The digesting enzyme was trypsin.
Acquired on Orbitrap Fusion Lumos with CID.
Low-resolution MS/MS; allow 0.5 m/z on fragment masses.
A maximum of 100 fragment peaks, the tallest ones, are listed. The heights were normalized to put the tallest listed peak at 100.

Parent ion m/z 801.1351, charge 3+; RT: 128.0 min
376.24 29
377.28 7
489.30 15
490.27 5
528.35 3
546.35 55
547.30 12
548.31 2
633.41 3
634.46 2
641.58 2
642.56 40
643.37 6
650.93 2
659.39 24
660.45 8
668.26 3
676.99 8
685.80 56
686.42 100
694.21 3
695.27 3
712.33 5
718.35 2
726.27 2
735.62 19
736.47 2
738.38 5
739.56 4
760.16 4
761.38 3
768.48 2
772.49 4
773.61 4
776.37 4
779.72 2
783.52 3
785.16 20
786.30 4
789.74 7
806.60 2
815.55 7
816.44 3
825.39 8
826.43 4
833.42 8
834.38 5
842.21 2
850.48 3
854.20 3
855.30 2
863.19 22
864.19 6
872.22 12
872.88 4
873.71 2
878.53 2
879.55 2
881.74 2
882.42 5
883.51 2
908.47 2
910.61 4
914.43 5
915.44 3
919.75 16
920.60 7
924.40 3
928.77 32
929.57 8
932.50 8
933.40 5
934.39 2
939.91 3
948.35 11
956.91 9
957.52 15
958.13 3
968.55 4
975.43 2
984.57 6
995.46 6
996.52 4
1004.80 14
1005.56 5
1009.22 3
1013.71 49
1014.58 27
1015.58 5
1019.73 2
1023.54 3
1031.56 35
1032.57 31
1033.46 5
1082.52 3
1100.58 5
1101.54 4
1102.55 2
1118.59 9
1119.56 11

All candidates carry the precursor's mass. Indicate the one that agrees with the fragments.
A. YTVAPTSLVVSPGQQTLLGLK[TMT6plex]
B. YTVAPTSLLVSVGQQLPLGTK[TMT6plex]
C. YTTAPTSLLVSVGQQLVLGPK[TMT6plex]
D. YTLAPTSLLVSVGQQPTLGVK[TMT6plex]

A - YTVAPTSLVVSPGQQTLLGLK[TMT6plex]. Counting the matched b and y ions gives 18 for A, 7 for B, 8 for C and 6 for D.

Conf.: 0.99
Interpreted peaks:
y1 376.24
y1 13C 377.28
y2 489.30
y2 13C 490.27
y3 546.35
y3 13C 547.30
y10^2+ 642.56
y4 659.39
y4 13C 660.45
y11-H2O^2+ 676.99
y11^2+ 685.80
y12^2+ 735.62
y5 772.49
y13^2+ 785.16
b8 833.42
b8 13C 834.38
b17-H2O^2+ 863.19
b17^2+ 872.22
b9-H2O 914.43
b9-H2O 13C 915.44
b18-H2O^2+ 919.75
b18^2+ 928.77
b9 932.50
b9 13C 933.40
b19^2+ 957.52
b20-H2O^2+ 1004.80
b20^2+ 1013.71
b10 1031.56
b11 1118.59
y20^2+ 1119.56